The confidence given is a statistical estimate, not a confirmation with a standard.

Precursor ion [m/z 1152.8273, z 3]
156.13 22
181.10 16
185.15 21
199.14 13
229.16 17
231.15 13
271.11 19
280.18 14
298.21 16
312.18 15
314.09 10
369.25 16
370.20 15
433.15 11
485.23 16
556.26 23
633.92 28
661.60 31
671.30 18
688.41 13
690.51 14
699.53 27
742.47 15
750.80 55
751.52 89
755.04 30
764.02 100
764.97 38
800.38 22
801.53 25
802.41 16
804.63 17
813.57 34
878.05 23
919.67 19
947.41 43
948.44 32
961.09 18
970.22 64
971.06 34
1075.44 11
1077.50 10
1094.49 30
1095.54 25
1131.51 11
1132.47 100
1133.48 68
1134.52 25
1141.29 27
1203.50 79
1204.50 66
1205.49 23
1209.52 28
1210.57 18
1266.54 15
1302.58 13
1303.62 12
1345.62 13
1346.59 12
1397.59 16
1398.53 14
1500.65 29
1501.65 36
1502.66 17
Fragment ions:
* 156.13 = y1
* 231.15 = b2
* 271.11 = y2
* 370.20 = y3
* 433.15 = b4
* 485.23 = y4
* 556.26 = y5
* 633.92 = b11(2+)
* 671.30 = y6
* 688.41 = b6
* 699.53 = b12(2+)
* 750.80 = y14(2+)
* 764.02 = b13(2+)
* 800.38 = y7
* 801.53 = y15(2+)
* 813.57 = b14(2+)
* 878.05 = b15(2+)
* 947.41 = y8
* 948.44 = y8 iso1
* 1075.44 = y9
* 1077.50 = b9-17
* 1094.49 = b9
* 1095.54 = b9 iso1
* 1132.47 = y10
* 1133.48 = y10 iso1
* 1203.50 = y11
* 1204.50 = y11 iso1
* 1209.52 = b10
* 1210.57 = b10 iso1
* 1266.54 = b11
* 1302.58 = y12
* 1303.62 = y12 iso1
* 1397.59 = b12
* 1398.53 = b12 iso1
* 1500.65 = y14
ID: TEDSVRNYEDGMEVETTPTVAGQFEDADVDH (99%)
Modified residues: none; Chemical formula: C143H214N38O60S; Precursor mass error: +0.5 ppm; Bonds covered: 24 of 30; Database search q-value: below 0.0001; Source protein: Methylosome subunit pICln (Clns1a, Q61189); Location: 206-236; Protein's organism: Mus musculus; Order not shown by the fragments: T1-E2, D3-S4, V5-R6, N7-E9, P18-T19

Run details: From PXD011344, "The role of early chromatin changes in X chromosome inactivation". The biological source of the sample is Mus musculus. Recorded for this sample: strain: TX1072 female embryonic stem cell line or derived clone; material: embryonic stem cell nuclear extract; extract: anti-FLAG immunoprecipitation, on-bead digest. The sample was digested using trypsin. The instrument was Orbitrap Fusion, and the fragmentation method was HCD. Fragments were measured at unit resolution, so match them within 0.5 m/z.